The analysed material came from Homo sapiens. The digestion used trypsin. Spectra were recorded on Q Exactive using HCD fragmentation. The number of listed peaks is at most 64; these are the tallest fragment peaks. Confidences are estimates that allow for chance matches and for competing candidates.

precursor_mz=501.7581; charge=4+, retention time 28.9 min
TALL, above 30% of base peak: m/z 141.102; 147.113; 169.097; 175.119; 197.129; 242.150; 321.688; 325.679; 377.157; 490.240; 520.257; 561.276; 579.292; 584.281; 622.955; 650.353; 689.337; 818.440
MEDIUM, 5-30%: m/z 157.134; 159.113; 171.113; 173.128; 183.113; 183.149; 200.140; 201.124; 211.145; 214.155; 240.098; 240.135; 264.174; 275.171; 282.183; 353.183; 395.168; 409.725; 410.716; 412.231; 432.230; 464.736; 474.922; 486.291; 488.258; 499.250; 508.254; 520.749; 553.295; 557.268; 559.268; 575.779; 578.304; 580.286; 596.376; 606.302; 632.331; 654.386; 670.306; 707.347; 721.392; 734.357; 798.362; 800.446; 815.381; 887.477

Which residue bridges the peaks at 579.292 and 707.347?
gap=128.055; residue=glutamine (Q); residue mass=128.059

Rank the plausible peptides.
EQHLAQLQQLQQM[Oxidation]HQK
Probability: 99%

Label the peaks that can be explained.
b11-H2O++ = 650.353, b3-H2O+ = 377.157, b5-H2O+ = 561.276, b4-H2O+ = 490.240, b5+ = 579.292, y9-NH3++ = 584.281, b6-H2O+ = 689.337, y1+ = 147.113, y8-NH3++ = 520.257, b6+ = 707.347, b4+ = 508.254, b3+ = 395.168, y6+ = 815.381, y7++ = 464.736, y3+ = 412.231, b2-H2O+ = 240.098, y6-NH3+ = 798.362, y4+ = 559.268, y2+ = 275.171, b7++ = 410.716, y5-NH3+ = 670.306

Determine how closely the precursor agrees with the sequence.
+1.3 ppm, based on a calculated m/z of 501.7574.